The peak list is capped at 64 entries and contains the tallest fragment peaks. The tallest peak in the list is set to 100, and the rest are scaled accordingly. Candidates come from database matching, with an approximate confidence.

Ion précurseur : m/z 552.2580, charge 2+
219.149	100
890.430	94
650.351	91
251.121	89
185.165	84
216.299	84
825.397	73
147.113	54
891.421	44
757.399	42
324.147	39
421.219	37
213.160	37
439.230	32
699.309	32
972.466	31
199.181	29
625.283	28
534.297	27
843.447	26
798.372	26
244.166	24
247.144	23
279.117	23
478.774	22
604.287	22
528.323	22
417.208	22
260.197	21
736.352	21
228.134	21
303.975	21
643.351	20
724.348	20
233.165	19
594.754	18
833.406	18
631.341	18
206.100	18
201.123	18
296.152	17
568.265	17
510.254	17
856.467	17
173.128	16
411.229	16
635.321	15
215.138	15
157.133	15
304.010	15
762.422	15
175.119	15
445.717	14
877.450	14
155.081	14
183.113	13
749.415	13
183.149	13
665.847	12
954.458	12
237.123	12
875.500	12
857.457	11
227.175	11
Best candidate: MFTVDSFEK (99%)
Modified residues: none | Elemental formula: C50H74N10O16S | Calculated mass: 1102.5005 Da | Explained intensity: 19% | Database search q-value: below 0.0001 | Organism: Bos taurus | Observed mass: 1102.501 Da
Identified fragments:
a2	251.121
y7	825.397
y1	147.113
y8	972.466
y5	625.283
b2	279.117
y6	724.348
y4	510.254
y8-H2O	954.458

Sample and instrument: The biological material was derived from Bos taurus. Recorded for this sample: material: testes parenchyma. Protein cleavage by trypsin. Instrument: Q Exactive; fragmentation: HCD.